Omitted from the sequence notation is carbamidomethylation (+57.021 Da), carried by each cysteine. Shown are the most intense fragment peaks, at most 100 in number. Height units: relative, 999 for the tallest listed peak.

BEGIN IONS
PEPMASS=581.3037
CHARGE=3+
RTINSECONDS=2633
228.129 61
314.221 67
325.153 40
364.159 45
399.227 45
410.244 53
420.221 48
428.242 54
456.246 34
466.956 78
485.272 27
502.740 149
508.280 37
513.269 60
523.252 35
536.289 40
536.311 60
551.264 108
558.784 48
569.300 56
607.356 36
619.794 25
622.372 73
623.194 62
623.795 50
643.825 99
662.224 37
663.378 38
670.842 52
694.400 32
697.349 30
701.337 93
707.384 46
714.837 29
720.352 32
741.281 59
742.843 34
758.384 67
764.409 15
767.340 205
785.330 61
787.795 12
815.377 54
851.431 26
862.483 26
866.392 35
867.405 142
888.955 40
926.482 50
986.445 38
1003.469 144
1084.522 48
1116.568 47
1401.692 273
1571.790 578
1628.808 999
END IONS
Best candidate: LGGIDGLLHVTDMSWK (prob. 0.99)
Backbone bonds with an ion: 11 of 15
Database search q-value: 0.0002
Taxon: Caulobacter vibrioides
Fragment annotation:
int IDGL: 399.227
y3: 420.221
b5: 456.246
a6: 485.272
b6: 513.269
y4: 551.264
y9++: 558.784
y11++: 643.825
y12++: 701.337
y6: 767.340
y7: 866.392
y8-NH3: 986.445
y8: 1003.469
y9: 1116.568
y12: 1401.692
y14: 1571.790
y15: 1628.808

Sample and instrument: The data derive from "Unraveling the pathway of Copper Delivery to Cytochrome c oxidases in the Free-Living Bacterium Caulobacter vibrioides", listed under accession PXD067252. Organism of origin: Caulobacter vibrioides NA1000. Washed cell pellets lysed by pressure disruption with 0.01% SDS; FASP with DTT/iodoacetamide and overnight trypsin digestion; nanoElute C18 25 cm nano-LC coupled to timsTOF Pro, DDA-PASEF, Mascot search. The sample: strain: NA1000; material: whole cells. The proteins were cleaved with trypsin. Instrument: timsTOF Pro.